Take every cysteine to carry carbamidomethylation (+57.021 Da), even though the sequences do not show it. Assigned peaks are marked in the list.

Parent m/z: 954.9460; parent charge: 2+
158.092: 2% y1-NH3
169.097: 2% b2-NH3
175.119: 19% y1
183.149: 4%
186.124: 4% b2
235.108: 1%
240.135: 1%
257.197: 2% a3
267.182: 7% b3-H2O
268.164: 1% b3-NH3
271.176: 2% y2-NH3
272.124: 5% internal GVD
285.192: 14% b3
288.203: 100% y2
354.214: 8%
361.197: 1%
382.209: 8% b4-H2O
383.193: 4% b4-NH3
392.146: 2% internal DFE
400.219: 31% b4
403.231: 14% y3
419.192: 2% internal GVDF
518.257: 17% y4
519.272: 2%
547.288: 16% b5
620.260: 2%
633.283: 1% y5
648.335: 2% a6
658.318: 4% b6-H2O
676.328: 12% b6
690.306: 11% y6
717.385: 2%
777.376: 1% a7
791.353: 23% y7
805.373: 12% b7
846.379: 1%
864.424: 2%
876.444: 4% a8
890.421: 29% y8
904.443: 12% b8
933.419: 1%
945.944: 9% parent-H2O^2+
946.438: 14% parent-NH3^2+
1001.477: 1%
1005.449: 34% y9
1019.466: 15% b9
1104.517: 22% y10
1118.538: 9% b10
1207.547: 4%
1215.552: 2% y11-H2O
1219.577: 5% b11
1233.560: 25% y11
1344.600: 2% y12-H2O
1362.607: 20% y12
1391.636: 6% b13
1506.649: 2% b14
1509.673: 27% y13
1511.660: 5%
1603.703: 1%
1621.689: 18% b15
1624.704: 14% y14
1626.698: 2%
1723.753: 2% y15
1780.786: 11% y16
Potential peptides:
* KGVDFEEVDVTGDDDLR [high, 99%]
Modified residues: none
Elemental formula: C80H125N21O33
Intensity explained: 94%
Bond coverage: 16 of 16
Protein: Glutaredoxin (MXAN_4896, Q1D2S0)
Residues: 25-41
Species: Myxococcus xanthus
Precursor neutral mass: 1907.877 Da

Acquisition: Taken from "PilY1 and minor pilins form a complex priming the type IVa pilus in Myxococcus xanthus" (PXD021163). Sampled organism(s): Myxococcus xanthus DK 1622. Sample conditions: strain: DK1622 derivative. Digestion protease: trypsin. The mass spectrometer used for acquisition was Q Exactive.